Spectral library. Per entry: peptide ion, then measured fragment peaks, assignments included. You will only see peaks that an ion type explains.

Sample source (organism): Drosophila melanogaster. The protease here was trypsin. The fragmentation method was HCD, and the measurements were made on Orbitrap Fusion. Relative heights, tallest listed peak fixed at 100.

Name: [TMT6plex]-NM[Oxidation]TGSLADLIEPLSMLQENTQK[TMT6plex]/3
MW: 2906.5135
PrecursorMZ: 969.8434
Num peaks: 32
230.169 76 cleaved tag
280.165 23 int. PLS-H2O
298.175 21 int. PLS
300.154 10 int. LAD
332.160 8 int. LSM
376.274 100 y1
504.333 29 y2
605.380 24 y3
649.315 10 b4
702.396 9 y4-NH3
718.337 14 b5-H2O
719.423 48 y4
736.348 27 b5
848.466 35 y5
849.431 12 b6
920.470 9 b7
958.511 8 y6-H2O
959.495 16 y6-NH3
971.497 33 b8-CH4SO
976.525 37 y6
1035.495 76 b8
1084.578 13 b9-CH4SO
1085.583 15 b9-CH4SO M+1
1089.607 25 y7
1148.578 32 b9
1197.663 10 b10-CH4SO
1220.648 8 y8
1261.662 15 b10
1307.681 11 y9
1326.704 13 b11-CH4SO
1390.701 23 b11
1517.819 14 y11
Conf.: 99%

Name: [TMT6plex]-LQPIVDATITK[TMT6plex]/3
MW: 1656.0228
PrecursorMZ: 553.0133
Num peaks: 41
155.081 1 int. AT-H2O
159.076 2 int. DA-CO
173.092 1 int. AT
183.149 13 int. PI-CO
187.071 2 int. DA
187.144 7 int. TI-CO
211.143 2 int. PI
215.102 5 int. VD
215.138 2 int. TI
230.169 15 cleaved tag
270.107 7 int. DAT-H2O
286.139 1 int. VDA
288.118 2 int. DAT
315.258 3 a1
343.253 12 b1
376.274 33 y1
425.238 6 int. PIVD
443.316 3 a2
454.285 1 b2-NH3
459.311 2 y2-H2O
471.311 97 b2
477.322 100 y2
568.363 5 b3
572.395 1 y3-H2O
590.406 24 y3
653.453 10 a4
673.442 1 y4-H2O
681.447 40 b4
691.453 17 y4
744.479 3 y5-H2O
752.521 3 a5
762.490 6 y5
780.516 14 b5
859.506 5 y6-H2O
877.517 8 y6
895.542 24 b6
958.573 2 y7-H2O
966.579 9 b7
976.585 4 y7
1049.616 17 b8-H2O
1067.626 5 b8
Conf.: 99%